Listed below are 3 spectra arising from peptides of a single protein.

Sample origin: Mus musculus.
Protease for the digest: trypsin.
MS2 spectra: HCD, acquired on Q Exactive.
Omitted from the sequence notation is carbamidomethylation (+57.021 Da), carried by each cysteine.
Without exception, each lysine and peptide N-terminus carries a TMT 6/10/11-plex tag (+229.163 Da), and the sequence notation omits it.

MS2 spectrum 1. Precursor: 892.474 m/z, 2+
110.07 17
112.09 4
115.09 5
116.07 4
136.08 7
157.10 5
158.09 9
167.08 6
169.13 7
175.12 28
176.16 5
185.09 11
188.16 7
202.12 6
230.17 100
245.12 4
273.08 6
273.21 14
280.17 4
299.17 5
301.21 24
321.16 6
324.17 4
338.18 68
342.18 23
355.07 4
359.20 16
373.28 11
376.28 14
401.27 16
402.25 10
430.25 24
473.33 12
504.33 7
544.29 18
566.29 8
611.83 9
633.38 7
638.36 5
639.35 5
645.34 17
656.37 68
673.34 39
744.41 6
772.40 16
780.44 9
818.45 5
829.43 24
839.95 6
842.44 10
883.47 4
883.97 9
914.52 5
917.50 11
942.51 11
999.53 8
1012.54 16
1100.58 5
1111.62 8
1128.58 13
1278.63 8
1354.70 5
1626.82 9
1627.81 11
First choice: AENEVGIGEPSLPSR
Certainty: 99%
Fragment annotation:
m/z 112.09: imm. R-NH3
m/z 157.10: int(VG)
m/z 158.09: y1-NH3
m/z 167.08: int(PS-H2O)
m/z 175.12: y1
m/z 185.09: int(PS)
m/z 230.17: intact tag
m/z 245.12: y2-NH3
m/z 273.21: a1
m/z 301.21: b1
m/z 342.18: y3-NH3
m/z 359.20: y3
m/z 402.25: a2
m/z 430.25: b2
m/z 544.29: b3
m/z 638.36: y6-H2O
m/z 639.35: y6-NH3
m/z 645.34: a4
m/z 656.37: y6
m/z 673.34: b4
m/z 744.41: a5
m/z 772.40: b5
m/z 829.43: b6
m/z 842.44: y8
m/z 883.47: prec-H2O 2+
m/z 883.97: prec-NH3 2+
m/z 914.52: a7
m/z 942.51: b7
m/z 999.53: b8
m/z 1012.54: y10
m/z 1100.58: a9
m/z 1128.58: b9
m/z 1354.70: y13

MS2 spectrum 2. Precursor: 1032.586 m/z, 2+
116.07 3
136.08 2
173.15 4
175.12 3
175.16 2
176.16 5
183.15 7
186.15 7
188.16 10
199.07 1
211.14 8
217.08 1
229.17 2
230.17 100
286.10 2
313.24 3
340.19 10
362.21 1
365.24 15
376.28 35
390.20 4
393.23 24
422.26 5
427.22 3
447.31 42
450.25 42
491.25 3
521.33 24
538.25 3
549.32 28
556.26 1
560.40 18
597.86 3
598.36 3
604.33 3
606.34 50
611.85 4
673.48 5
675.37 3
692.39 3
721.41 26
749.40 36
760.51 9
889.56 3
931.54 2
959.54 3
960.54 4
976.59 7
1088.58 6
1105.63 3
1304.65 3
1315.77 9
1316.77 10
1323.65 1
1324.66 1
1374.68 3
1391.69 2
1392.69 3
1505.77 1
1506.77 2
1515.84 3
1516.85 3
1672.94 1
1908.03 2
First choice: YGVGE(me)PLESESLIAK
Certainty: 90%
Fragment annotation:
m/z 136.08: imm. Y
m/z 183.15: int(PL-CO)
m/z 199.07: int(ES-H2O)
m/z 211.14: int(PL)
m/z 217.08: int(ES)
m/z 230.17: intact tag
m/z 340.19: int(PLE)
m/z 365.24: a1
m/z 376.28: y1
m/z 393.23: b1
m/z 422.26: a2
m/z 427.22: int(PLES)
m/z 447.31: y2
m/z 450.25: b2
m/z 521.33: a3
m/z 549.32: b3
m/z 556.26: int(PLESE)
m/z 560.40: y3
m/z 606.34: b4
m/z 673.48: y4
m/z 721.41: y11-NH3 2+
m/z 749.40: b5
m/z 760.51: y5
m/z 889.56: y6
m/z 931.54: a7
m/z 959.54: b7
m/z 976.59: y7
m/z 1088.58: b8
m/z 1105.63: y8
m/z 1304.65: b10
m/z 1315.77: y10
m/z 1316.77: y10 isotope
m/z 1391.69: b11
m/z 1515.84: y12
m/z 1516.85: y12 isotope

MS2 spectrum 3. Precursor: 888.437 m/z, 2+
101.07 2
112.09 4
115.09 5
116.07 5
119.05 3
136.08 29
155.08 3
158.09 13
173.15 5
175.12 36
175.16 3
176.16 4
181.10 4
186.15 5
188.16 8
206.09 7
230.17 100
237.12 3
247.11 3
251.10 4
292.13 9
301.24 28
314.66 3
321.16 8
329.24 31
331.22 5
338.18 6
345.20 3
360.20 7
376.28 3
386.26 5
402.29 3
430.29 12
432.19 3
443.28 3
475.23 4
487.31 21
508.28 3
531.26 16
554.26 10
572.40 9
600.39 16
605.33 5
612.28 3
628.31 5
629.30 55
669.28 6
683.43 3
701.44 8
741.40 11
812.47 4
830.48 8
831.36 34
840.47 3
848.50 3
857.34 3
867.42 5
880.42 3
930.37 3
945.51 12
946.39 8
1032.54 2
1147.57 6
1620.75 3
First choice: VTGLTEN(deam)SDYQYR
Certainty: 99%
Fragment annotation:
m/z 101.07: imm. Q
m/z 112.09: imm. R-NH3
m/z 136.08: imm. Y
m/z 158.09: y1-NH3
m/z 175.12: y1
m/z 230.17: intact tag
m/z 292.13: int(YQ)
m/z 301.24: a1
m/z 321.16: y2-NH3
m/z 329.24: b1
m/z 338.18: y2
m/z 402.29: a2
m/z 430.29: b2
m/z 487.31: b3
m/z 572.40: a4
m/z 600.39: b4
m/z 612.28: y4-NH3
m/z 629.30: y4
m/z 683.43: b5-H2O
m/z 701.44: b5
m/z 812.47: b6-H2O
m/z 830.48: b6
m/z 831.36: y6
m/z 945.51: b7
m/z 946.39: y7
m/z 1032.54: b8
m/z 1147.57: b9

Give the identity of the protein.
Titin (Ttn, A2ASS6).